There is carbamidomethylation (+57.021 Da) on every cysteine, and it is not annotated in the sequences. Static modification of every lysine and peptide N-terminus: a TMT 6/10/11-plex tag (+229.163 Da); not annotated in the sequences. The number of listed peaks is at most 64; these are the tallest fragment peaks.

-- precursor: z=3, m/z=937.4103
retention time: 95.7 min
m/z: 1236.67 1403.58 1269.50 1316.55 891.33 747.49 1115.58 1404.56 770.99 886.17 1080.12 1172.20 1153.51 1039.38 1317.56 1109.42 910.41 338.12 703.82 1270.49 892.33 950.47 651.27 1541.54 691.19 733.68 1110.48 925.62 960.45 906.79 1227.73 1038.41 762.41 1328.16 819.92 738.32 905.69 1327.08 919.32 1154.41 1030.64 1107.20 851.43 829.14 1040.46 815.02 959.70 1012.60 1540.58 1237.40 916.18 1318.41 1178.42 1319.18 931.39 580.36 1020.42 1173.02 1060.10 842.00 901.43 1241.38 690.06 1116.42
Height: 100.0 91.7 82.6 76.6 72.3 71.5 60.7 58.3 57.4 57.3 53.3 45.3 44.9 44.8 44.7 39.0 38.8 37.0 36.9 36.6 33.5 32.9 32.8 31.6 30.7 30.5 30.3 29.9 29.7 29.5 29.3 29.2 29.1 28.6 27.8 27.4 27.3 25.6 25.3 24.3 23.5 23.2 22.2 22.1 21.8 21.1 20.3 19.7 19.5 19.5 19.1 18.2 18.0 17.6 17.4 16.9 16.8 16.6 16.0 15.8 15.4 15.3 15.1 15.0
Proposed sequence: ACTEAEFACHSYNECVALEYR with an M+1 precursor
Probability: 0.85
Elemental formula: C116[13C]4H178N31[15N]O40S3; Theoretical neutral mass: 2808.2145 Da; Intensity explained: 74%; Source protein: Basement membrane-specific heparan sulfate proteoglycan core protein (HSPG2, P98160); Neutral mass: 2809.209 Da (M+1 peak); Order not shown by the fragments: A1-E4, A5-E6, Y20-R21
Assignments: {"y2": 338.12, "y4": 580.36, "y5": 651.27, "y7": 910.41, "y8": 1039.38, "y9": 1153.51, "y10": 1316.55, "y11": 1403.58, "y12": 1540.58, "y12++": 770.99, "y15++": 959.70, "y17++": 1060.10, "b4": 691.19, "b6": 891.33, "b7": 1038.41, "b8": 1109.42, "b9": 1269.50, "b10++": 703.82, "b11++": 747.49, "b12++": 829.14, "b14++": 950.47, "b15++": 1030.64, "b16++": 1080.12, "b17++": 1115.58, "b18++": 1172.20, "b19++": 1236.67, "y13-H2O++": 842.00, "b7-H2O": 1020.42, "b11-H2O++": 738.32, "b12-H2O++": 819.92, "y14++ or b13++": 886.17, "p-H2O+++": 931.39, "b6 13C": 892.33, "y8 13C": 1040.46, "b8 13C": 1110.48, "y9 13C": 1154.41, "b9 13C": 1270.49, "y10 13C": 1317.56, "y11 13C": 1404.56}

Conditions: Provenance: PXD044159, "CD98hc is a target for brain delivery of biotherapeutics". Source organism: Homo sapiens. The peptides result from digestion with trypsin. Instrument used: Orbitrap Fusion. Fragmentation used: CID. Fragment tolerance: 0.5 m/z.